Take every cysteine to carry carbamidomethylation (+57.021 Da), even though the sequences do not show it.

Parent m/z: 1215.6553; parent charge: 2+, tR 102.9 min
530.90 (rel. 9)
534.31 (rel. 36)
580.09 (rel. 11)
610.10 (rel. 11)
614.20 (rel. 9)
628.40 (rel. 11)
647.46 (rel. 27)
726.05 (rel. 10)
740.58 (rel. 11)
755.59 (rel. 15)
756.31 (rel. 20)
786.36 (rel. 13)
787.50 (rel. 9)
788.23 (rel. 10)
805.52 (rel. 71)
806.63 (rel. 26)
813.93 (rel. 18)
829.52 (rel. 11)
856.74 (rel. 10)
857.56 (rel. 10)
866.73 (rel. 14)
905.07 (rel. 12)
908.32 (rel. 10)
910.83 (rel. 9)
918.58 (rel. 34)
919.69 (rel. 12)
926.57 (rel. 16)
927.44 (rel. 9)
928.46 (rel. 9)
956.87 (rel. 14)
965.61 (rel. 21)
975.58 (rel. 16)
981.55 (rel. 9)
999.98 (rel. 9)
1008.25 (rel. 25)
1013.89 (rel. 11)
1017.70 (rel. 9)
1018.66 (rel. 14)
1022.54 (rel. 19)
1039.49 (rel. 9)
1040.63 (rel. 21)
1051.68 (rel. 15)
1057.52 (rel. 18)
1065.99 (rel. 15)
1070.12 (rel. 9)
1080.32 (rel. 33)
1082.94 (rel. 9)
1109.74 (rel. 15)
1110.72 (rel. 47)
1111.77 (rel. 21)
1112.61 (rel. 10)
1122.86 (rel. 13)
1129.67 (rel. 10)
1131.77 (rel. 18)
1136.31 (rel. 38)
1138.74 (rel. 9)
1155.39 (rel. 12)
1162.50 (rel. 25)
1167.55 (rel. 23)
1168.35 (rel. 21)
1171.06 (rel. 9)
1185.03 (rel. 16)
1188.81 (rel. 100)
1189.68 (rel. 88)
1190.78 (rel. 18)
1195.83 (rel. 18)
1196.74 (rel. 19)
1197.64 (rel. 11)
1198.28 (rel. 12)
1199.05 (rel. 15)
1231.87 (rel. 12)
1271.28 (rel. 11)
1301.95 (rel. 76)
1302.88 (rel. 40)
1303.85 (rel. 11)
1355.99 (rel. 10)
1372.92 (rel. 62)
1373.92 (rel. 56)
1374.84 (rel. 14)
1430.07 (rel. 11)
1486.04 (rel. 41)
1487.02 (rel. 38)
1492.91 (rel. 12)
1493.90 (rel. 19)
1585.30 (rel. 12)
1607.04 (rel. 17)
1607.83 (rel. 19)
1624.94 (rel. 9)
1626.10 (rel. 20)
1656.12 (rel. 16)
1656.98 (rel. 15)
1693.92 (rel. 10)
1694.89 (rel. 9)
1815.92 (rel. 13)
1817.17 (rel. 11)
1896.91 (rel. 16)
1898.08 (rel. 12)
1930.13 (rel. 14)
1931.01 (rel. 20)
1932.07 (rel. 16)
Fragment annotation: 1188.81 [y12] | 1189.68 [y12 isotope] | 1301.95 [y13] | 805.52 [y8] | 1372.92 [y14] | 1373.92 [y14 isotope] | 1110.72 [b11-H2O] | 1486.04 [y15] | 1302.88 [y13 isotope] | 1487.02 [y15 isotope] | 534.31 [y5] | 918.58 [y9] | 647.46 [y6] | 806.63 [y8 isotope] | 1040.63 [b10-NH3] | 965.61 [y19 2+] | 1111.77 [b11-H2O isotope] | 1931.01 [y19 isotope] | 1493.90 [b15-H2O] | 1131.77 [y11] | 1057.52 [b10] | 1607.04 [b16-H2O] | 1656.12 [y17] | 926.57 [b9-H2O] | 1656.98 [y17 isotope] | 1930.13 [y19] | 919.69 [y9 isotope] | 1693.92 [b17-H2O] | 1694.89 [b17-H2O isotope] | 1624.94 [b16] | 1017.70 [y10]
Suggested sequence: EGISINCGLLALGNVISALGDKSK picked at isotope +1
Reliability: medium
Measured neutral mass: 2429.296 Da (M+1 peak)

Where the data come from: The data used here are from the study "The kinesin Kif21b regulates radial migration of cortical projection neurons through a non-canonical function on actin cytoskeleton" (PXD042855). The sample material stems from Mus musculus. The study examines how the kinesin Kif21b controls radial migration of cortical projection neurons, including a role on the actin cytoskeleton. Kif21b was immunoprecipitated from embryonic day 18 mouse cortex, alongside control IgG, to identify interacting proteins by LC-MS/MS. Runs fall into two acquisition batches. Recorded for this sample: material: brain cortex; time: embryonic day 18. The enzyme used for digestion was trypsin. These are CID spectra acquired on Orbitrap Exploris 480. Fragment masses are of low resolution, good to about 0.5 m/z.